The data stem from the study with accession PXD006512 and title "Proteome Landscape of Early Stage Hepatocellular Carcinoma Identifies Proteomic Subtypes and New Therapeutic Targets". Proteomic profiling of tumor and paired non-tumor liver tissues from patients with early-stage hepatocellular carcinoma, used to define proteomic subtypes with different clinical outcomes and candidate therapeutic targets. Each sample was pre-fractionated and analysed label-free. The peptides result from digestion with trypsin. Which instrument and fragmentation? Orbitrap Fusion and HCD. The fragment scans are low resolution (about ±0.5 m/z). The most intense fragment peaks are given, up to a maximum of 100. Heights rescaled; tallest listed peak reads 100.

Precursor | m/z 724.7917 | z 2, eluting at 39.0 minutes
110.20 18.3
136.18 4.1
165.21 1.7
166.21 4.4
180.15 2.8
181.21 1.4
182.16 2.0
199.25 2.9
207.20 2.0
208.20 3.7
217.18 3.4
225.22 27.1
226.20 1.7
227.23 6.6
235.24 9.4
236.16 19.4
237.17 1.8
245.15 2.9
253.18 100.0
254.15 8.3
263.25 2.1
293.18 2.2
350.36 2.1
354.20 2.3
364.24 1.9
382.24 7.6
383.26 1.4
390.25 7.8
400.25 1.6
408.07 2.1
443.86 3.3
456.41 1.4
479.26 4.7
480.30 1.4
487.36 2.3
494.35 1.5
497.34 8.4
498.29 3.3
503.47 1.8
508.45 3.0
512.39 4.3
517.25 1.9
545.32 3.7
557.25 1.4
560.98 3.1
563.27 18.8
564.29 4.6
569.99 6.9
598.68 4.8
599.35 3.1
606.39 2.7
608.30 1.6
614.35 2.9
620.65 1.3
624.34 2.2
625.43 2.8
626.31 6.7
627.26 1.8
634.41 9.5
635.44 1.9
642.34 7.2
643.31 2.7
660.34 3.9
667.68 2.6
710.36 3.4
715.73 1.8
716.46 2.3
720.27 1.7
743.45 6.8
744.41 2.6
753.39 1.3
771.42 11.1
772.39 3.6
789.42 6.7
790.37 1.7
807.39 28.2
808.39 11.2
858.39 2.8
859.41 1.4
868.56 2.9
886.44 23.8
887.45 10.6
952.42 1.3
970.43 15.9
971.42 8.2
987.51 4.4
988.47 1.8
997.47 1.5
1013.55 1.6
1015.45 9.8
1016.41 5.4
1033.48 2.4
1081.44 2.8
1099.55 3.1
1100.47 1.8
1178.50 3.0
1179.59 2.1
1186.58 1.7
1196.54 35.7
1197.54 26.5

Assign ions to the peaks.
* 182.16 = y1
* 563.27 = y4
* 710.36 = y5
* 807.39 = y6
* 970.43 = y7
* 1099.55 = y8
* 1196.54 = y9
* 253.18 = b2
* 479.26 = b4
* 642.34 = b5
* 886.44 = b7
* 634.41 = b10^2+
* 293.18 = y2-18
* 545.32 = y4-18
* 789.42 = y6-18
* 1081.44 = y8-18
* 1178.50 = y9-18
* 235.24 = b2-18
* 236.16 = b2-17
* 624.34 = b5-18
* 225.22 = a2
* 614.35 = a5
* 858.39 = a7
* 110.20 = Imm-H
* 136.18 = Imm-Y
* 480.30 = b4 M+1
* 564.29 = y4 M+1
* 643.31 = b5 M+1
* 790.37 = y6-18 M+1
* 808.39 = y6 M+1
* 887.45 = b7 M+1
* 971.42 = y7 M+1
* 1100.47 = y8 M+1
* 1179.59 = y9-18 M+1
* 1197.54 = y9 M+1

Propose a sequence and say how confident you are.
DHPEYPFHDEY - very high, 99%

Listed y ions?
y1, y4, y5, y6, y7, y8 and y9.

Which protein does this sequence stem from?
Aldo-keto reductase family 1 member D1 (AKR1D1, P51857), residues 316 to 326.